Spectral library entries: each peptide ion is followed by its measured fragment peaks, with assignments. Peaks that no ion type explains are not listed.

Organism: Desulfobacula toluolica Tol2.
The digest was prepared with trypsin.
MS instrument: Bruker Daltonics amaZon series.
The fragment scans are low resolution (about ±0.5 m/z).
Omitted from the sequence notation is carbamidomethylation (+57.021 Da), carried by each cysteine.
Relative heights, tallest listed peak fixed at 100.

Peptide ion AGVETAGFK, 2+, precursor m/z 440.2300
146.8  9 = y1
227.8  33 = b3
351.1  12 = y3
352.2  4 = y3 13C
357.1  36 = b4
376.1  87 = y7++
422.2  17 = y4
423.3  6 = y4 13C
458.1  7 = b5
523.3  64 = y5
529.1  7 = b6
652.3  100 = y6
751.3  14 = y7
752.5  8 = y7 13C
808.2  5 = y8
How sure: 0.99

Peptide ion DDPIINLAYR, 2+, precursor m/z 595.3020
338.1  46 = y2
409.1  11 = y3
413.2  3 = a4
441.1  15 = b4
480.3  100 = y8++
522.3  4 = y4
554.3  29 = b5
586.3  5 = p-H2O++
587.1  15 = p-NH3++
636.3  60 = y5
668.3  8 = b6
749.5  28 = y6
781.4  11 = b7
835.4  13 = b8-NH3
852.4  33 = b8
1015.5  4 = b9
How sure: 0.99

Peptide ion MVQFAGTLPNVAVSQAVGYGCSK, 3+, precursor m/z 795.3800
394.1  36 = y3
451.1  54 = y4
577.3  30 = b5
614.2  28 = y5
634.2  7 = b6
671.3  65 = y6
735.3  18 = b7
763.3  7 = b15-H2O++
769.3  65 = y15++
789.7  100 = p-H2O+++
808.3  16 = b16++
830.3  28 = b8-H2O
841.4  25 = y8
848.4  87 = b8
876.4  25 = y17++
885.6  65 = b18++
939.8  14 = y19++
967.5  32 = b19++
996.5  53 = b20++
1014.0  6 = y20++
1076.3  7 = b21++
1077.5  8 = y21++
How sure: 0.99